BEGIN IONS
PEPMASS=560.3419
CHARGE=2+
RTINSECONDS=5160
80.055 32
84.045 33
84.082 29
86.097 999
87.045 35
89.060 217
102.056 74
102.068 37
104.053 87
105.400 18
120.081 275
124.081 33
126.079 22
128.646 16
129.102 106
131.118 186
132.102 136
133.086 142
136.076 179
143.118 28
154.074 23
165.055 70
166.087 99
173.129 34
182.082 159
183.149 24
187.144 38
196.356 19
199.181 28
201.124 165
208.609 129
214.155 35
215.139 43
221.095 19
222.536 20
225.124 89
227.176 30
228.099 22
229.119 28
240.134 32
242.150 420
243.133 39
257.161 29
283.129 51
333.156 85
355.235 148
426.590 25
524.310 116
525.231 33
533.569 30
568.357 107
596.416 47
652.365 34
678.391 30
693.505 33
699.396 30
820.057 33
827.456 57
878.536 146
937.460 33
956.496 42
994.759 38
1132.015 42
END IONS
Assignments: 182.08 = y1; 283.13 = y2; 524.31 = y4; 652.37 = y5; 878.54 = y7; 242.15 = b2; 355.24 = b3; 225.12 = b2-NH3; 214.16 = a2; 187.14 = LT-CO internal; 199.18 = LL-CO internal; 215.14 = LT internal; 227.18 = LL internal; 257.16 = QK internal; 84.05 = imm. Q-NH3; 84.08 = imm. K-NH3; 86.10 = imm. L/I; 136.08 = imm. Y
Rank 1: IQLLQKLTY (very high)
Modified residues: none
Formula: C53H90N12O14
Theoretical neutral mass: 1118.6699 Da
Error: -0.6 ppm
Intensity explained: 48%
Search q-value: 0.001
Protein: Protein CIP2A (CIP2A, Q8TCG1)
Residues: 121-129
Species: Homo sapiens
Residues whose order the peaks leave open: I1-Q2, K6-L7

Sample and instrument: The sample material stems from Homo sapiens. Experimental condition: material: ovarian tumor tissue; clinical group: high-grade serous ovarian carcinoma; extract: MHC class I immunoprecipitated peptides (W6/32). No digest: the peptides were measured without adding a protease. Instrument for these spectra: Q Exactive HF.